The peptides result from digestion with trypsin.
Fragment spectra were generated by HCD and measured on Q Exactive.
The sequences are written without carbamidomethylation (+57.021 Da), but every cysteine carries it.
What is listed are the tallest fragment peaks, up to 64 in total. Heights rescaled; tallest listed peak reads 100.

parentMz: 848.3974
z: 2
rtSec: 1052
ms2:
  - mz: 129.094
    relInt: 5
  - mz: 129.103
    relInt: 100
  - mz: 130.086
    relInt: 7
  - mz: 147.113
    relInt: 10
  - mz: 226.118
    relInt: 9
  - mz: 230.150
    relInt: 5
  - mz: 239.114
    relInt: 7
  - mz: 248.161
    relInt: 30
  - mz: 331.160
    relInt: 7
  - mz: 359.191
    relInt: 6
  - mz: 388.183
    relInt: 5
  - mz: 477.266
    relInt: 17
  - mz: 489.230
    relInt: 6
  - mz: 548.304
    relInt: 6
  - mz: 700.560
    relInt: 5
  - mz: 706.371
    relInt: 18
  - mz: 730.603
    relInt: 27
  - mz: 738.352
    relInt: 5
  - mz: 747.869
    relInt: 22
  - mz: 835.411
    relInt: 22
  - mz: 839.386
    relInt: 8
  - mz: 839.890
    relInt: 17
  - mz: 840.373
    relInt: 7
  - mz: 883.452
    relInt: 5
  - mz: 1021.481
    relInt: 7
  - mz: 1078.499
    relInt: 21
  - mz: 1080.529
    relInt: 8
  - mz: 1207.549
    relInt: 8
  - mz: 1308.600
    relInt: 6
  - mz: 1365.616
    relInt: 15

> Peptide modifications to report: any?
No modifications to list.

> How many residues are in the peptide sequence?
Number of residues: 16.

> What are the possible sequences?
SDKGTEGWESAATQTK
Certainty: confident, 99%

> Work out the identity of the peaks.
y1 = 147.113 | y2 = 248.161 | y4 = 477.266 | y5 = 548.304 | y7 = 706.371 | y8 = 835.411 | y9 = 1021.481 | y10 = 1078.499 | y11 = 1207.549 | y12 = 1308.600 | y13 = 1365.616 | b3 = 331.160 | b4 = 388.183 | b5 = 489.230 | y1-H2O = 129.103 | y1-NH3 = 130.086 | y2-H2O = 230.150 | y3-NH3 = 359.191 | y14-H2O++ = 738.352 | precursor-H2O++ = 839.386 | precursor-NH3++ = 839.890

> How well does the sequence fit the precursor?
The mass error is +3.2 ppm, as the calculated m/z is 848.3947.

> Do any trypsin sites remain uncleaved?
Total missed: 1 (after K3).

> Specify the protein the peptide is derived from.
Trinucleotide repeat-containing gene 6B protein (TNRC6B, Q9UPQ9), residues 646 to 661.